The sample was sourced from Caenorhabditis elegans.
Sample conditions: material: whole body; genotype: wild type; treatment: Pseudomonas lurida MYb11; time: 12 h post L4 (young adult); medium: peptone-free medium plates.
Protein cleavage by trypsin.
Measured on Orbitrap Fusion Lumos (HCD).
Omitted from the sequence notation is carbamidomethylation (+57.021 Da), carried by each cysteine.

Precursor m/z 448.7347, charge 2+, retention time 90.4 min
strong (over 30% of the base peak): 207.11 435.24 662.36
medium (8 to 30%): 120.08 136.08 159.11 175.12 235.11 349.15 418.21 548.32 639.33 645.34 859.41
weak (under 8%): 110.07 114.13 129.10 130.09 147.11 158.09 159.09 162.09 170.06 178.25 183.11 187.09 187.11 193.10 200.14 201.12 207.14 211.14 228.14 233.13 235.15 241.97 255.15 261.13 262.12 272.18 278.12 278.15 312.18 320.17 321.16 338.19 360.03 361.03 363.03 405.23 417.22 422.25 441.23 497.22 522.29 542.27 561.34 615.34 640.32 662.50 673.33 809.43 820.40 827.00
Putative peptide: SFNIPYR [0.99]
Elemental formula: C42H61N11O11
Intensity explained: 71%
Backbone bonds with an ion: 6 of 6
Protein match: 32 kDa beta-galactoside-binding lectin lec-3 (lec-3, Q09581)
Residues the ladder does not order: none
Identified fragments:
207.11  a_2
662.36  y_5
435.24  y_3
175.12  y_1
548.32  y_4
235.11  b_2
645.34  y_5-NH3
418.21  y_3-NH3
120.08  imm(F)
136.08  imm(Y)
349.15  b_3
200.14  internal NI-CO
262.12  internal FN
321.16  a_3
338.19  y_2
228.14  internal NI
211.14  internal IP
809.43  y_6
158.09  y_1-NH3